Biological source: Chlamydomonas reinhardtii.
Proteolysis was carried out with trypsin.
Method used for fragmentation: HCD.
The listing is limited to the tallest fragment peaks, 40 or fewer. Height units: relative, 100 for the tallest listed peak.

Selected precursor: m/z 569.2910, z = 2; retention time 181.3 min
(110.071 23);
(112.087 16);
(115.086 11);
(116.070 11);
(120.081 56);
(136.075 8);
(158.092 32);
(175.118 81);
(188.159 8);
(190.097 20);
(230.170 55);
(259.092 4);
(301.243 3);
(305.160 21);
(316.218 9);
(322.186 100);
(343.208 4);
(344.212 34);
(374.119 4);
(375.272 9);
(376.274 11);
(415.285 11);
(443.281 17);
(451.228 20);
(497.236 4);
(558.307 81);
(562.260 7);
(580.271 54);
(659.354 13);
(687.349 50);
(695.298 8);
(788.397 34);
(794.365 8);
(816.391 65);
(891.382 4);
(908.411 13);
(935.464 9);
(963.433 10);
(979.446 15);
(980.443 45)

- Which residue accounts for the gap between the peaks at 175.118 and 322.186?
  A residue mass of 147.068, that of phenylalanine (F), matches the observed gap of 147.068.

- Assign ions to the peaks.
  175.118 y1 +R, 322.186 y2 +F, 451.228 y3 +E, 580.271 y4 +E, 695.298 y5 +D, 794.365 y6 +V, 344.212 b1 +[+229.1629]-N, 443.281 b2 +V, 558.307 b3 +D, 687.349 b4 +E, 816.391 b5 +E, 158.092 y1-NH3, 305.160 y2-NH3, 562.260 y4-H2O, 316.218 a1, 415.285 a2, 659.354 a4, 788.397 a5, 259.092 int(EE), 374.119 int(DEE), 112.087 immonium R-NH3, 120.081 immonium F, 230.170 tag ion

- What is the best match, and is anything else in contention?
  1) [+229.1629]-NVDEEFR (very strong, 99%)

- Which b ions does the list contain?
  b1, b2, b3, b4 and b5.

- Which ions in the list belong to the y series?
  y1, y2, y3, y4, y5 and y6.

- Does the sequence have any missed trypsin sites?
  Count: 0.

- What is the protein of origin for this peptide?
  Cytoplasmic dynein 2 heavy chain 1 (DHC1B, Q9SMH5), residues 1433 to 1439; the same sequence is also encoded elsewhere (other genes: 1).